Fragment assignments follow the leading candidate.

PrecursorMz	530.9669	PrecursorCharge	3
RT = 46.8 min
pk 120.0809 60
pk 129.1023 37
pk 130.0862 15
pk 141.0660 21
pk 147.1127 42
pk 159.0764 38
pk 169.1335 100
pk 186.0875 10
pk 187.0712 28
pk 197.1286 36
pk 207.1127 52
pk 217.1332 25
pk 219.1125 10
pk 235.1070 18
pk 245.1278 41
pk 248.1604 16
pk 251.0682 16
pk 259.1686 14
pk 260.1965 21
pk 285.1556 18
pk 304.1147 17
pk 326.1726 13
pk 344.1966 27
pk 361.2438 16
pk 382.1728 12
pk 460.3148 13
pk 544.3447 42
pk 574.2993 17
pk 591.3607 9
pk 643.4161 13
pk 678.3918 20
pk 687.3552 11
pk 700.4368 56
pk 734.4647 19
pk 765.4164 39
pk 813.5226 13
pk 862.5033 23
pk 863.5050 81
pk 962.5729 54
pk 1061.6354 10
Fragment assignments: [(147.11, "y1"), (260.20, "y2"), (544.34, "y5"), (643.42, "y6"), (700.44, "y7"), (813.52, "y8"), (1061.64, "y10"), (187.07, "b2"), (129.10, "y1-18"), (130.09, "y1-17"), (159.08, "a2"), (285.16, "internal VGQ"), (344.20, "internal PFV"), (120.08, "imm. F")]
Proposed peptides:
1. GEPFVFTLGVGQVIK: 99%
PTMs: none; Calculated monoisotopic mass: 1589.8817 Da; Precursor error: -1.8 ppm; Cleavages seen: 8 of 14; Protein match: peptidylprolyl isomerase (PMEA_00032234, A0AAU9XV43); Order taken from the database: G1-E2, P3-V5, F6-T7, G11-V13

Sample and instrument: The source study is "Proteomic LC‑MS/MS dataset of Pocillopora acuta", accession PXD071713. Taxon: Pocillopora acuta. Experimental condition: material: whole larvae (pool of 10); time: planula larva. The protein sample was treated with trypsin for digestion. Spectra from Q Exactive HF, fragmentation method HCD.